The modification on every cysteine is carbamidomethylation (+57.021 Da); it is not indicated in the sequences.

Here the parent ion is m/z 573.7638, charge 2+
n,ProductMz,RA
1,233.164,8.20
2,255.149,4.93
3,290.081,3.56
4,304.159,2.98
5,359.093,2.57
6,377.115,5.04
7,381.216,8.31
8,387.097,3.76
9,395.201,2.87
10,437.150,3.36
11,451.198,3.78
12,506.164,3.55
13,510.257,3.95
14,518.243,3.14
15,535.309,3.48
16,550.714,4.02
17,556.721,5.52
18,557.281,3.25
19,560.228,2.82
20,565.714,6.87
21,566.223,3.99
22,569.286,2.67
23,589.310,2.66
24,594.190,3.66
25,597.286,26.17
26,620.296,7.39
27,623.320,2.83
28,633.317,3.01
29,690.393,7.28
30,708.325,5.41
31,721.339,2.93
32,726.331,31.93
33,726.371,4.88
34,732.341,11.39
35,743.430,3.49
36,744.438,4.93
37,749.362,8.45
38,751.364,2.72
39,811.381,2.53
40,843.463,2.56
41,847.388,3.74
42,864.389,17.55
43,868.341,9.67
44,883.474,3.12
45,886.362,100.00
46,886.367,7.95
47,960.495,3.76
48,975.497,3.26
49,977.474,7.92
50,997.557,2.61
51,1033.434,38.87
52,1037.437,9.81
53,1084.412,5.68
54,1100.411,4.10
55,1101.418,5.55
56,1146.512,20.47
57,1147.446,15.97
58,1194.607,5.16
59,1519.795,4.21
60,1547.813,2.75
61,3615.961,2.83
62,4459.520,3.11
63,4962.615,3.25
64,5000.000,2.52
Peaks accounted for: 381.22 y3; 510.26 y4; 597.29 y5; 726.33 y6; 886.36 y7; 1033.43 y8; 708.33 y6-H2O; 233.16 a2; 1146.51 prec; 290.08 int CE; 377.12 int CES; 437.15 int FCE
Hits:
* IFCESESFK (near certain)
Modifications: only the fixed ones
Chemical formula: C51H75N11O17S
Error: +5.9 ppm
Cleavages seen: 6 of 8
Order not fixed by the main ion series: S7-K9

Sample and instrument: Sample species: Adineta vaga. Conditions of this sample: material: whole animal soluble protein extract. Digest: trypsin. Mass spectrometer used: timsTOF Pro.